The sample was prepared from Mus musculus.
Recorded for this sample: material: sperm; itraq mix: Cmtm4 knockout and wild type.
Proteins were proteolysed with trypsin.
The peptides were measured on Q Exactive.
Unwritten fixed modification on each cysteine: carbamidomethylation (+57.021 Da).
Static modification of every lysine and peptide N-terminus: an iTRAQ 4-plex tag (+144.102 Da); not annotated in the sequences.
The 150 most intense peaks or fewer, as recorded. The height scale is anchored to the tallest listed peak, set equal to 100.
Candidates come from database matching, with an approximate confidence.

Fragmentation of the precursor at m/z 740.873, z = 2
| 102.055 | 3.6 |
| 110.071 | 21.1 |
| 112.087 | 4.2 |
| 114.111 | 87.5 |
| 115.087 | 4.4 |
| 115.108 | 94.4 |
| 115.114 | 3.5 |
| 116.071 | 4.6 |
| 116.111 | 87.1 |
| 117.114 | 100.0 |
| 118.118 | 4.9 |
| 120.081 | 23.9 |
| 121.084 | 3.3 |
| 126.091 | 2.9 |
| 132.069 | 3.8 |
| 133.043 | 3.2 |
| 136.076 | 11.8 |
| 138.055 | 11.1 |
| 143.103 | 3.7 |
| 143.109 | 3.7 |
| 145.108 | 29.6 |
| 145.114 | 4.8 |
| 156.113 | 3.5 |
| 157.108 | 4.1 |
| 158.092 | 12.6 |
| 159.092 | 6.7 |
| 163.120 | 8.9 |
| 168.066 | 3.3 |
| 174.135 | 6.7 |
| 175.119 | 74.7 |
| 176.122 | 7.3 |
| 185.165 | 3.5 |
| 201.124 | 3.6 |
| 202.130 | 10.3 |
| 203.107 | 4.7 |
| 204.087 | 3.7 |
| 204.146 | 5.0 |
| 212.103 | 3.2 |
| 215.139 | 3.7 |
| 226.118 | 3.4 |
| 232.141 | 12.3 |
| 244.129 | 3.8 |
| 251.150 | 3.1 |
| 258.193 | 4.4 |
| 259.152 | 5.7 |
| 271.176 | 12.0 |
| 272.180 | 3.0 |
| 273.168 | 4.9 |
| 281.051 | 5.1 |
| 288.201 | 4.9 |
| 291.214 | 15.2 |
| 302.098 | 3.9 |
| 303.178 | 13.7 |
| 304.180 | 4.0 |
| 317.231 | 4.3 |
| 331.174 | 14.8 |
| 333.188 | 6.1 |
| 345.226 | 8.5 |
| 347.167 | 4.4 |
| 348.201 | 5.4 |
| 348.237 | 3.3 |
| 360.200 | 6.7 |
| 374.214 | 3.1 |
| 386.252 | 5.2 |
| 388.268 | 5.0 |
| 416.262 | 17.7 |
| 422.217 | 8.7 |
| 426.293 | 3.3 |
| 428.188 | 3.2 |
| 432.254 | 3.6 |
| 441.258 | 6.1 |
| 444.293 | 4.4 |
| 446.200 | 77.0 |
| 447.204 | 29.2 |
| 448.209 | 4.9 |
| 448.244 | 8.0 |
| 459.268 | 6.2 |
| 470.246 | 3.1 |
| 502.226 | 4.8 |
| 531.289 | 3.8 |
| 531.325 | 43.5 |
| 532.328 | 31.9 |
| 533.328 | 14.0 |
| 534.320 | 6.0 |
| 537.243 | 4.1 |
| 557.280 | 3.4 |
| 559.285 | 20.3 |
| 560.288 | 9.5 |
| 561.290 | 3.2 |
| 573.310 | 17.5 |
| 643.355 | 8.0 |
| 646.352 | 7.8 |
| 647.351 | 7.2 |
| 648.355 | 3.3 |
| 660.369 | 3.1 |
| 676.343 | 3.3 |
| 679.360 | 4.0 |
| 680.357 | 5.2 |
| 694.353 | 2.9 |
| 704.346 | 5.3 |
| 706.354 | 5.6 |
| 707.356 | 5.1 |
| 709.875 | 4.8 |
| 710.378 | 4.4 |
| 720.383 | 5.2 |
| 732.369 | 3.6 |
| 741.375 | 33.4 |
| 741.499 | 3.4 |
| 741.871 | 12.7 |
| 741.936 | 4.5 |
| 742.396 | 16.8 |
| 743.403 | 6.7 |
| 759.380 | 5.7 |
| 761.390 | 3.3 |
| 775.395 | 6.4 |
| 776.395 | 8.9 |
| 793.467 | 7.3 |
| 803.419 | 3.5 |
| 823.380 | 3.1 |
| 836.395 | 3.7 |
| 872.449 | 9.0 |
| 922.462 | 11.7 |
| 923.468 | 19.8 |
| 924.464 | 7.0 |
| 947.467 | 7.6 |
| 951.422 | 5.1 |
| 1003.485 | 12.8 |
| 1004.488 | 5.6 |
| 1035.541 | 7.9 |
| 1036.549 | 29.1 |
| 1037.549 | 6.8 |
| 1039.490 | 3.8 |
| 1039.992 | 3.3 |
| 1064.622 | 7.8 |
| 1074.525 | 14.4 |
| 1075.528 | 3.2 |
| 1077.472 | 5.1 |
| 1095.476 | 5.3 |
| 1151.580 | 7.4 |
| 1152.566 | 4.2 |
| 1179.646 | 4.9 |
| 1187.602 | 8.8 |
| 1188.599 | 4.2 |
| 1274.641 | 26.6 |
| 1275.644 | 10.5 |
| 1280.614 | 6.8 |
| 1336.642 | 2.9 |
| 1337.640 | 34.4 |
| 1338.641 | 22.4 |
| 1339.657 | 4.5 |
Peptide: GEDLFEDSGVIR
Confidence in the match: 99%
Runners-up: none close
PTMs: only the fixed ones
Explained intensity: 54%
Bond coverage: 10 of 11
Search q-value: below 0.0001
Source protein: Peptidyl-prolyl cis-trans isomerase FKBP5 (Fkbp5, Q64378)
Protein's organism: Mus musculus
Precursor neutral mass: 1479.731 Da
Marked peaks:
immonium E	102.055
immonium R-NH3	112.087
reporter	114.111
reporter	115.108
reporter	115.114
reporter	116.111
reporter	117.114
reporter 13C	118.118
immonium F	120.081
immonium F 13C	121.084
whole tag	145.108
y1-H2O	157.108
y1-NH3	158.092
a1	174.135
y1	175.119
y1 13C	176.122
b1	202.130
internal SGV-H2O	226.118
internal SGV	244.129
y2-NH3	271.176
y2-NH3 13C	272.180
y2	288.201
a2	303.178
a2 13C	304.180
b2	331.174
b3-H2O	428.188
y4	444.293
b3	446.200
b3 13C	447.204
b3 13C2	448.209
a4	531.289
y5	531.325
y5 13C	532.328
y5 13C2	533.328
b4	559.285
b4 13C	560.288
b4 13C2	561.290
y6	646.352
b5	706.354
b5 13C	707.356
y7	775.395
y8	922.462
y9	1035.541